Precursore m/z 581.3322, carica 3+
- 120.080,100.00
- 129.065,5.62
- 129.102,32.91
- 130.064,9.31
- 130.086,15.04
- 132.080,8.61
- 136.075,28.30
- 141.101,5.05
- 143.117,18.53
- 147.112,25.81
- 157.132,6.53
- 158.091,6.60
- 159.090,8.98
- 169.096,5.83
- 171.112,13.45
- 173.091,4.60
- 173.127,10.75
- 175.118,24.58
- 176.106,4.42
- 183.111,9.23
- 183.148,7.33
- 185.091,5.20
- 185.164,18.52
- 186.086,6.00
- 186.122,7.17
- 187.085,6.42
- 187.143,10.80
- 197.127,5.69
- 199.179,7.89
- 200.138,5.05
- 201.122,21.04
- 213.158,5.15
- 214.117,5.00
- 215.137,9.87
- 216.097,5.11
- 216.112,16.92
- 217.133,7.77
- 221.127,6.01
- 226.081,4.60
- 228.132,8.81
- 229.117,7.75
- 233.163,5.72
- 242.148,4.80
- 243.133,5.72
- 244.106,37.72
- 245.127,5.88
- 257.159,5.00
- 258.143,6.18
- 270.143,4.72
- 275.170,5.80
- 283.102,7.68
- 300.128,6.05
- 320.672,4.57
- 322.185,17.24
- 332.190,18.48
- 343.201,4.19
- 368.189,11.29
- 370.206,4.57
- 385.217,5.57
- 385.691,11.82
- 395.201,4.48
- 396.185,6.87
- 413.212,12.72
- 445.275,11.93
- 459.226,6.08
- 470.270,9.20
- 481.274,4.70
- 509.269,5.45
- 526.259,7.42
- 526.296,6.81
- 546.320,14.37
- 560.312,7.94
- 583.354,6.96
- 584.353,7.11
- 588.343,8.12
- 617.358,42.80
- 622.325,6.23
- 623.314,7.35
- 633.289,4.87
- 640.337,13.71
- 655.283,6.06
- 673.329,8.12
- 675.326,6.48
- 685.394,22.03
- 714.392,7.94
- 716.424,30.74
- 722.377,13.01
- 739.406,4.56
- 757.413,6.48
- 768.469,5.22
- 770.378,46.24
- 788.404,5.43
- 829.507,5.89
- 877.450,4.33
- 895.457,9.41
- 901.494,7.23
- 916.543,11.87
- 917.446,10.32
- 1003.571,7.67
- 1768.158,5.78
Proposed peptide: QGNIINVSSLVATIGQK (confident)
Formula: C75H132N22O25
Calculated monoisotopic mass: 1740.9734 Da
Error: +0.8 ppm
Share of listed intensity explained: 32%
Cleavages seen: 15 of 16
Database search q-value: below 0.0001
Taxon: Sparus aurata
Stretches of unproven order: Q1-G2
Identified fragments:
y1-H2O 129.102
y1-NH3 130.086
y1 147.112
a2 158.091
b2 186.086
y2-H2O 257.159
y2-NH3 258.143
y2 275.170
b3-NH3 283.102
b3 300.128
y3 332.190
a4 385.217
b4-H2O 395.201
b4-NH3 396.185
b4 413.212
y4 445.275
b5-NH3 509.269
b5 526.296
y5 546.320
y6 617.358
b6-H2O 622.325
b6-NH3 623.314
b6 640.337
y7 716.424
b7-NH3 722.377
b7 739.406
y8 829.507
b9-H2O 895.457
y9 916.543
y10 1003.571

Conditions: Sample source (organism): Sparus aurata. Conditions of this sample: material: skin mucus; treatment: hypoxia. Proteolysis: trypsin. These spectra were measured on Q Exactive.